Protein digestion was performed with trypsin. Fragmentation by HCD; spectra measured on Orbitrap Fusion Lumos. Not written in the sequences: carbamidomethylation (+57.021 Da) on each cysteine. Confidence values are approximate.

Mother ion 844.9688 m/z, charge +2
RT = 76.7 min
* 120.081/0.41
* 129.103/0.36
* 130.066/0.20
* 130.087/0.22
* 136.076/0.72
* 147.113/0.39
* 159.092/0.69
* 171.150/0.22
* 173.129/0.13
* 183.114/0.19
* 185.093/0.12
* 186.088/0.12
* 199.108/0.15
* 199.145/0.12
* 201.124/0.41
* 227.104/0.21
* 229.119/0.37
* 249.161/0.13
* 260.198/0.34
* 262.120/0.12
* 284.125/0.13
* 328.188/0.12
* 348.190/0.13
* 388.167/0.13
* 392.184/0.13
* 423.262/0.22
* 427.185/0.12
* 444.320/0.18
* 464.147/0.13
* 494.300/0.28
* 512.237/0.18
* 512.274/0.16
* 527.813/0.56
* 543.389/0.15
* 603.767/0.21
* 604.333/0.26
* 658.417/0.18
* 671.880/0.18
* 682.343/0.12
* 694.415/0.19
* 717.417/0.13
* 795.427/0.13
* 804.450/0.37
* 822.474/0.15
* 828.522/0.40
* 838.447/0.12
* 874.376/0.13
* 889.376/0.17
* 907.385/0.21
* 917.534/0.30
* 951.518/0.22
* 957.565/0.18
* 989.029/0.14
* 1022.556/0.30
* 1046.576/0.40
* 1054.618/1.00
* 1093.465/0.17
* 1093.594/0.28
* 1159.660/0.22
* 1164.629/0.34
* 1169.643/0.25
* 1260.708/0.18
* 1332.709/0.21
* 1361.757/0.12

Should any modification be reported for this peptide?
Modifications to report: none.

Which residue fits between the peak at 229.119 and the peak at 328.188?
The two peaks differ by 99.069; this matches valine (V), residue mass 99.068.

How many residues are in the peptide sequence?
15 residues in total.

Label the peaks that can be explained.
147.113 → y_1 +K
604.333 → y_5
717.417 → y_6 +I
804.450 → y_7 +S
917.534 → y_8 +L
1046.576 → y_9 +E
1159.660 → y_10 +L
1260.708 → y_11 +T
1361.757 → y_12 +T
229.119 → b_2 +ID
328.188 → b_3 +V
129.103 → y_1-H2O
130.087 → y_1-NH3
512.274 → b_5-H2O
201.124 → a_2

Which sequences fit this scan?
IDVTTLELSISQLEK
P(correct): 0.98

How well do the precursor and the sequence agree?
From the calculated m/z, 844.9695, an error of -0.8 ppm follows.